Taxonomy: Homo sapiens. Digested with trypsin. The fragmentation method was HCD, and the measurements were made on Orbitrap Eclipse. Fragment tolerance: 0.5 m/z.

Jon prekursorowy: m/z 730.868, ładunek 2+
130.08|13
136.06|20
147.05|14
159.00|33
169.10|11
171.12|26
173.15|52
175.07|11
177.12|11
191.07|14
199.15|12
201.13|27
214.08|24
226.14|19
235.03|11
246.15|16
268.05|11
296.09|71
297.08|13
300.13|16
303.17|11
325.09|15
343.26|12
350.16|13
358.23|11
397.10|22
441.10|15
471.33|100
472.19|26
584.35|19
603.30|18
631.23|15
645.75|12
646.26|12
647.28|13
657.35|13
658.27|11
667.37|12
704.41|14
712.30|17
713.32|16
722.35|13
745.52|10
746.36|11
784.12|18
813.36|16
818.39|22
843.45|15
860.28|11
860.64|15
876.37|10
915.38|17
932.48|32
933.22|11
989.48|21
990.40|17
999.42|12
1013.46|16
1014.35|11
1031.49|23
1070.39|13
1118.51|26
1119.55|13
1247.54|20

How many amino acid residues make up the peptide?
A total of 12 residues.

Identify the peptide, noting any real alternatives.
VNEEEEFIPQVK (confidence 0.99)

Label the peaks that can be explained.
y1 147.05
y2 246.15
y4 471.33
y5 584.35
y8 989.48
y9 1118.51
y10 1247.54
b2 214.08
b3 343.26
b4 472.19
y1-NH3 130.08
y7-NH3 843.45
b3-H2O 325.09
b6-H2O 712.30
b7-NH3 860.28
b9-NH3 1070.39
y9 iso1 1119.55

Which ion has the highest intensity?
Identity of m/z 471.33: y4 - the last 4 residues (PQVK), charge 1+.

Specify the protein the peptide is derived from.
Cyclin-I2 (CCNI2, Q6ZMN8), residues 206 to 217.